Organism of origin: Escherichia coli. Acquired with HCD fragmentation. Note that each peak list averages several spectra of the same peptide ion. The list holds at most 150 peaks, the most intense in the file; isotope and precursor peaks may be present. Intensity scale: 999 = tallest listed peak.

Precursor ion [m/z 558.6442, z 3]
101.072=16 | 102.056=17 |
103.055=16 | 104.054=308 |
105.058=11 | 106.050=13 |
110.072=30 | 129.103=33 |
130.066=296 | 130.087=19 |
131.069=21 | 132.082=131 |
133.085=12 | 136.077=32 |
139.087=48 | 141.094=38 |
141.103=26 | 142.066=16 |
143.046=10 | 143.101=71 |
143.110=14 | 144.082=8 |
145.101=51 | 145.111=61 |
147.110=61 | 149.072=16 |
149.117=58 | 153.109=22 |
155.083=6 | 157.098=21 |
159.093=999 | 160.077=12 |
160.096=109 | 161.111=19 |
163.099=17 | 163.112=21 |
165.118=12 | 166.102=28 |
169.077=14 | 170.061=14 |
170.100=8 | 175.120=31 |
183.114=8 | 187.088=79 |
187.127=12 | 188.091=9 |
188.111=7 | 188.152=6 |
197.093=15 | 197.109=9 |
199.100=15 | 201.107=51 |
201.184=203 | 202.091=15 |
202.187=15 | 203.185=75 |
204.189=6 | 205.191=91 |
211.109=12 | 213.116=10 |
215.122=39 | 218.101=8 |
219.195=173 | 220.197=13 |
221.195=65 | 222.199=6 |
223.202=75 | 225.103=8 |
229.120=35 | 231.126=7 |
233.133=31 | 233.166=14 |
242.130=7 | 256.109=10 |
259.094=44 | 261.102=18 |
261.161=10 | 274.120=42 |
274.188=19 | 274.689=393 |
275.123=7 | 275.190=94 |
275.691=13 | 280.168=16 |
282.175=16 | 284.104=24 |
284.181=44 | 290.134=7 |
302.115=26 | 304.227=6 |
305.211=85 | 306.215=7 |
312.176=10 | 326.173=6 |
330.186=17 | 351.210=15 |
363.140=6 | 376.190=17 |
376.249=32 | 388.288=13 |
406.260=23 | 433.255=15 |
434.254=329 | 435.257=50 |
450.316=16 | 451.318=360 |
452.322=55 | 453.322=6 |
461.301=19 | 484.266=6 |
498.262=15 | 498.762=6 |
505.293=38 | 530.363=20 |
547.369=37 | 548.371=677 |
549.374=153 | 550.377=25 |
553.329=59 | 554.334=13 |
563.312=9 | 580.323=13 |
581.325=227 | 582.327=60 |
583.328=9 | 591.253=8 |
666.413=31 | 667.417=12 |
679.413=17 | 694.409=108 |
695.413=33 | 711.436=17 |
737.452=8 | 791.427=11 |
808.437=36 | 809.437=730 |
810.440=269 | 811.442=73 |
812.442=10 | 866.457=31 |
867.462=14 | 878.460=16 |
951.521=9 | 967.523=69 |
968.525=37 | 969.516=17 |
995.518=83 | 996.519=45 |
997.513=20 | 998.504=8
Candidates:
* (+304.21)-EFLDWMPK(+304.21), high
PTMs: an iTRAQ 8-plex tag on the N-terminus and an iTRAQ 8-plex tag on K8; Formula: C65[13C]14H120N16[15N]2O19S; Calculated monoisotopic mass: 1672.9108 Da; Protein match: NADH-quinone oxidoreductase subunit C/D (nuoC, P33599); Residues: 378-385; Organism: Escherichia coli; Order not shown by the fragments: none
What each peak is: 451.318 is y1+ | 548.371 is y2+ | 274.689 is y2++ | 679.413 is y3+ | 434.254 is b1+ | 581.325 is b2+ | 694.409 is b3+ | 809.437 is b4+ | 995.518 is b5+ | 530.363 is y2-H2O+ | 563.312 is b2-H2O+ | 791.427 is b4-H2O+ | 406.260 is a1+ | 553.329 is a2+ | 666.413 is a3+ | 967.523 is a5+ | 229.120 is int LD | 233.166 is int FL-CO | 261.161 is int FL | 274.120 is int DW-CO | 302.115 is int DW | 376.190 is int FLD | 102.056 is Imm-E | 104.054 is Imm-M | 159.093 is Imm-W | 305.211 is cleaved tag | 105.058 is Imm-M isotope | 160.096 is Imm-W isotope | 275.123 is int DW-CO isotope | 275.190 is y2++ isotope | 275.691 is y2++ 2nd isotope | 306.215 is cleaved tag isotope | 435.257 is b1+ isotope | 452.322 is y1+ isotope | 453.322 is y1+ 2nd isotope | 549.374 is y2+ isotope | 550.377 is y2+ 2nd isotope | 554.334 is a2+ isotope | 582.327 is b2+ isotope | 583.328 is b2+ 2nd isotope | 667.417 is a3+ isotope | 695.413 is b3+ isotope | 810.440 is b4+ isotope | 811.442 is b4+ 2nd isotope | 812.442 is b4+ 3rd isotope | 968.525 is a5+ isotope | 969.516 is a5+ 2nd isotope | 996.519 is b5+ isotope | 997.513 is b5+ 2nd isotope | 998.504 is b5+ 3rd isotope